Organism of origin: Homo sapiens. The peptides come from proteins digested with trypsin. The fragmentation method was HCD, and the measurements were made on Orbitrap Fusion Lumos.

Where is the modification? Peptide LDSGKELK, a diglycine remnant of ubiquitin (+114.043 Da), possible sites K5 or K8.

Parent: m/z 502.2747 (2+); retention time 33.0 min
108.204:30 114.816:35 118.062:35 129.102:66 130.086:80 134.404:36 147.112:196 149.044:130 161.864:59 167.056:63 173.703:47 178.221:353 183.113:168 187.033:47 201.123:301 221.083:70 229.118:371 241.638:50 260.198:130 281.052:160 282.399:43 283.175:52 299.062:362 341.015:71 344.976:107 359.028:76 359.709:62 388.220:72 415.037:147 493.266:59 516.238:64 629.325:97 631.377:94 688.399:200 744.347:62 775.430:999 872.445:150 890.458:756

Evidence: y1 at 147.112, y2 at 260.198 and b6 at 744.347. Fits K5. Does not fit K8. K5 carries the modification: LDSGK[GG]ELK.

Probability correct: 0.99
Matched peaks: y6 at 775.430; y7 at 890.458; b2 at 229.118; a2 at 201.123; y5 at 688.399; y1 at 147.112; y7-H2O at 872.445; y2 at 260.198; y4 at 631.377; y1-NH3 at 130.086; y6²⁺ at 388.220; y1-H2O at 129.102; int. SGK[GG]E at 516.238; b6 at 744.347; parent-H2O²⁺ at 493.266